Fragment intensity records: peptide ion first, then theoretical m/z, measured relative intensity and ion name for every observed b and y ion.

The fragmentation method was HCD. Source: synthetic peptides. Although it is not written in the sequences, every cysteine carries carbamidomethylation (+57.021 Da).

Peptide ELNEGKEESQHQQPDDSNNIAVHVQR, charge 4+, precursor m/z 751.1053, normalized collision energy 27
* 175.1190 | 43 y1
* 243.1339 | 43 b2
* 270.1561 | 130 y4++
* 303.1775 | 87 y2
* 319.6903 | 87 y5++
* 355.2088 | 130 y6++
* 402.2459 | 130 y3
* 411.7509 | 43 y7++
* 539.3049 | 391 y4
* 619.9698 | 87 y16+++
* 638.3733 | 391 y5
* 641.2889 | 87 b11++
* 705.3182 | 174 b12++
* 709.4104 | 1000 y6
* 727.3090 | 174 b19+++
* 732.8631 | 391 y13++
* 765.0036 | 43 b20+++
* 769.3475 | 261 b13++
* 777.6951 | 43 y20+++
* 796.8924 | 43 y14++
* 822.4944 | 87 y7
* 839.4006 | 130 y22+++
* 867.3918 | 43 b23+++
* 882.4148 | 43 y23+++
* 920.4291 | 87 y24+++
* 932.9008 | 87 b16++
* 976.4169 | 87 b17++
* 1033.4384 | 174 b18++
* 1090.4597 | 391 b19++

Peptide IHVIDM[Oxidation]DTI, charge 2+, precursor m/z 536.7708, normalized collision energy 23
* 132.1019 | 300 y1
* 233.1496 | 200 y2
* 251.1503 | 180 b2
* 348.1765 | 20 y3
* 350.2187 | 150 b3
* 363.1862 | 70 b6++
* 420.6996 | 180 b7++
* 463.3027 | 150 b4
* 471.2235 | 1000 b8++
* 578.3297 | 90 b5
* 610.2389 | 40 y5
* 725.3651 | 140 b6
* 822.3914 | 20 y7
* 840.3920 | 380 b7
* 941.4397 | 470 b8
* 959.4503 | 10 y8

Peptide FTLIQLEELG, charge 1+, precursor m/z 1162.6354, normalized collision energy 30
* 249.1234 | 375 b2
* 362.2074 | 1000 b3
* 475.2915 | 875 b4
* 603.3501 | 600 b5
* 716.4341 | 375 b6

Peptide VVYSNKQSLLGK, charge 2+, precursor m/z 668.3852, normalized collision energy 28
* 147.1128 | 120 y1
* 199.1441 | 390 b2
* 204.1343 | 370 y2
* 317.2183 | 110 y3
* 362.2074 | 60 b3
* 444.2691 | 50 y8++
* 487.7851 | 120 y9++
* 517.3344 | 120 y5
* 569.3168 | 1000 y10++
* 618.8510 | 330 y11++
* 645.3930 | 80 y6
* 773.4880 | 110 y7
* 887.5309 | 140 y8
* 906.4680 | 80 b8
* 974.5629 | 380 y9
* 1019.5520 | 80 b9
* 1132.6361 | 80 b10
* 1137.6262 | 770 y10